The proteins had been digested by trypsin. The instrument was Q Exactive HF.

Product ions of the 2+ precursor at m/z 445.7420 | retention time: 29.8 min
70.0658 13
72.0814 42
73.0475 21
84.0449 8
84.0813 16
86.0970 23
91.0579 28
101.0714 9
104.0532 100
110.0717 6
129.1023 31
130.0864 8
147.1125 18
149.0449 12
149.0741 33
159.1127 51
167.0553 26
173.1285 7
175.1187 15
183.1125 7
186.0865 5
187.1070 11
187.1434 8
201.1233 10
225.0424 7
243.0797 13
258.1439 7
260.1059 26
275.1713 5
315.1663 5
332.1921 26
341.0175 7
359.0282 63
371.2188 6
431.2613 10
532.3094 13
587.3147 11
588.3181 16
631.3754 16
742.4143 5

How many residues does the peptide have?
Length: 8 residues.

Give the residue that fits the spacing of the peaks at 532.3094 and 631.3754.
The gap equals 99.0660 and corresponds to valine (V), which has a residue mass of 99.0684.

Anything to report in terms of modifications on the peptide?
No, nothing to report.

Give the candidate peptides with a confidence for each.
MQVTVGQK (prob. 99%)

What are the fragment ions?
72.08 → imm V
84.04 → imm Q-NH3
84.08 → imm K-NH3
101.07 → imm Q
104.05 → imm M
129.10 → y1-H2O
130.09 → y1-NH3
147.11 → y1
173.13 → VT-CO internal
183.11 → VT-H2O internal
186.09 → GQ internal
201.12 → VT internal
243.08 → b2-NH3
258.14 → y2-NH3
260.11 → b2
275.17 → y2
315.17 → y3-NH3
332.19 → y3
371.22 → y7-H2O 2+
431.26 → y4
532.31 → y5
631.38 → y6
742.41 → y7-NH3

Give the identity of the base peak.
Peak m/z 104.0532 -> imm M: the immonium ion of methionine.